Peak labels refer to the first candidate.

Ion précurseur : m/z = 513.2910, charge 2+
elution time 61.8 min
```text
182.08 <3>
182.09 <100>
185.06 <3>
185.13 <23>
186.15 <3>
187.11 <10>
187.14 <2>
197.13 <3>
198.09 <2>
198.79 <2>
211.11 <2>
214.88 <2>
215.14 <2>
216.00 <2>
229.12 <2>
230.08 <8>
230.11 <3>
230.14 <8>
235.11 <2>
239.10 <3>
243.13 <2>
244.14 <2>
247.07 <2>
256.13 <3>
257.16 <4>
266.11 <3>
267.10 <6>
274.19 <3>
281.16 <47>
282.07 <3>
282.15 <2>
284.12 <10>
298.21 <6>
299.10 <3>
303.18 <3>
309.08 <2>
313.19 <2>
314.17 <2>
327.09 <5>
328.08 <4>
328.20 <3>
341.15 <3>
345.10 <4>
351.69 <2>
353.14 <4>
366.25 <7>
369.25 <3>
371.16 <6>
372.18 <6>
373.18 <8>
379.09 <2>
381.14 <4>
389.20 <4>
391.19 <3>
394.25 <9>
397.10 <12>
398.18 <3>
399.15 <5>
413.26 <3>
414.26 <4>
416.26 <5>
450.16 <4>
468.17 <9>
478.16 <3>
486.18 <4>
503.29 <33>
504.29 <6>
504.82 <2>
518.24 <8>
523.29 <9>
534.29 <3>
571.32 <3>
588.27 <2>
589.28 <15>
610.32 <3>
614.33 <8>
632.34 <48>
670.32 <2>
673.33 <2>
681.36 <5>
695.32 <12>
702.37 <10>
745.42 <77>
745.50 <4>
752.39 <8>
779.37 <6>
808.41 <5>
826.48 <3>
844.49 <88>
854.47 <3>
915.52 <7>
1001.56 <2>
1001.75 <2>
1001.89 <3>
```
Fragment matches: none
Proposed peptide: no peptide assigned
Observed mass: 1024.567 Da

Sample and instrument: The sample is from Chlorobaculum tepidum TLS. Digestion was done with trypsin. The fragments were produced by HCD.